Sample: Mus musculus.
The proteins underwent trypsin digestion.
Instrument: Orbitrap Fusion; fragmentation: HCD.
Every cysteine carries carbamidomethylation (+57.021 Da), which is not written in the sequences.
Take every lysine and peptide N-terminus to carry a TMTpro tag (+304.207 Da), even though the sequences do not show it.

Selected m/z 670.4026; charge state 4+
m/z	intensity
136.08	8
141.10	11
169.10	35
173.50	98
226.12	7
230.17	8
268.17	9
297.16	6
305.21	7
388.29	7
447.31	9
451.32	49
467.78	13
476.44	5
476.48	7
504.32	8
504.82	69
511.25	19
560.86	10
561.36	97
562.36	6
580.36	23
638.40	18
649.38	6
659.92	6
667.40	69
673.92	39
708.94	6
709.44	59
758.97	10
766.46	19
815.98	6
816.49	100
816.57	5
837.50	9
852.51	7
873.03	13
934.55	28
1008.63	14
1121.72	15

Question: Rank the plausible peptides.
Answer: KGVN[Deamidated]LPGAAVDLPAVSEK
ID confidence: 0.98
Also possible: none

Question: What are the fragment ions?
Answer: 451.32 -> y1, 580.36 -> y2, 667.40 -> y3, 766.46 -> y4, 837.50 -> y5, 934.55 -> y6, 467.78 -> y6++, 447.31 -> b3++, 1008.63 -> b4, 504.82 -> b4++, 1121.72 -> b5, 561.36 -> b5++, 638.40 -> b7++, 673.92 -> b8++, 709.44 -> b9++, 758.97 -> b10++, 816.49 -> b11++, 873.03 -> b12++, 562.36 -> y2-H2O, 649.38 -> y3-H2O, 141.10 -> internal PA-CO, 169.10 -> internal PA, 226.12 -> internal PGA, 268.17 -> internal LPG, 297.16 -> internal PGAA, 511.25 -> internal PGAAVD, 305.21 -> cleaved tag